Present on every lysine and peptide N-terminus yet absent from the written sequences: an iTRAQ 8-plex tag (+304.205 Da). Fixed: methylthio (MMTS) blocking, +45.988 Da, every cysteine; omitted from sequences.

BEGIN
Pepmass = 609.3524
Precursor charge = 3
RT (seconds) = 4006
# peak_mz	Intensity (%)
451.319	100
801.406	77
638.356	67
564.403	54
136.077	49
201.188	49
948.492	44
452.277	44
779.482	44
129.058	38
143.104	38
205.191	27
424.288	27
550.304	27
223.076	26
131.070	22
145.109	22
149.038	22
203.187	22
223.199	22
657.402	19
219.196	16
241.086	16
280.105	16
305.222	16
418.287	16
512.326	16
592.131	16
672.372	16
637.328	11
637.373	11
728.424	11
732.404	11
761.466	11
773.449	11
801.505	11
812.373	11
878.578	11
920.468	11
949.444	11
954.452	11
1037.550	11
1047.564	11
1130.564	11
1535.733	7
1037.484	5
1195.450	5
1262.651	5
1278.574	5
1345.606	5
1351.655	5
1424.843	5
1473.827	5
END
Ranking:
* FWYFVSQLK	confident
Modifications: only the fixed ones
Formula: C77[13C]14H132N18[15N]2O19
Explained intensity: 39%
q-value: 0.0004
Protein's organism: Homo sapiens
Observed mass: 1825.035 Da
Order not shown by the fragments: Y3-F4, S6-Q7
Peaks accounted for: 451.319 -> y1 +K, 564.403 -> y2 +L, 779.482 -> y4 +SQ, 878.578 -> y5 +V, 452.277 -> b1 +F, 638.356 -> b2 +W, 948.492 -> b4 +YF, 1047.564 -> b5 +V, 1262.651 -> b7 +SQ, 424.288 -> a1, 136.077 -> imm(Y)

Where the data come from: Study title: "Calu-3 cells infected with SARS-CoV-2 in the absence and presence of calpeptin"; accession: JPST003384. The biological material was derived from Homo sapiens. Conditions of this sample: strain: Calu-3; material: cells. Digested with trypsin. Source instrument: TripleTOF 5600.